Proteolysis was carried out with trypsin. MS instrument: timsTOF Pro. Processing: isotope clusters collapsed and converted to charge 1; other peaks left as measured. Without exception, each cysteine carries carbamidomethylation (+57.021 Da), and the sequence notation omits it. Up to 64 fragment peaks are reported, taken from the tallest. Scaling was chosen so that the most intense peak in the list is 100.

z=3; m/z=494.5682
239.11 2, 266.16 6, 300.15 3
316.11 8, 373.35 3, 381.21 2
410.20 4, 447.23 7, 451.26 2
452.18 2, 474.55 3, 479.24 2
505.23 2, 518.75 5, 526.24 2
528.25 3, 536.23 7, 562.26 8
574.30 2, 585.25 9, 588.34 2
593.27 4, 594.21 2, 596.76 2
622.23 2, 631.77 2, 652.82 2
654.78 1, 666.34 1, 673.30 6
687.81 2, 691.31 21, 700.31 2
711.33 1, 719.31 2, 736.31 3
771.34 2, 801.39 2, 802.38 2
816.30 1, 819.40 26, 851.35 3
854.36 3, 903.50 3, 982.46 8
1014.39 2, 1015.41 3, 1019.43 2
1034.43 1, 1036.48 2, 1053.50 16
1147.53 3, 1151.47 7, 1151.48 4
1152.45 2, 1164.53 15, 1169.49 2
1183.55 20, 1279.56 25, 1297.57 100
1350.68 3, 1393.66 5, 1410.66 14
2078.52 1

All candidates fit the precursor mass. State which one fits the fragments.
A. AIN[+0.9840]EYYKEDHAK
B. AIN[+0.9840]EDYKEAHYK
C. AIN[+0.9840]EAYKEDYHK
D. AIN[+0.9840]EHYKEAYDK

Best fit: C

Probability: 98%
Peak labels:
- b3, 300.15
- N[+0.9840]EA internal, 316.11
- y6++, 410.20
- y3, 447.23
- y8-NH3++, 518.75
- YKED internal, 536.23
- y4, 562.26
- y5-H2O, 673.30
- y5, 691.31
- y6-H2O, 801.39
- y6-NH3, 802.38
- y6, 819.40
- y7, 982.46
- y8-NH3, 1036.48
- y8, 1053.50
- y9-H2O, 1164.53
- y10-H2O, 1279.56
- y10, 1297.57
- y11, 1410.66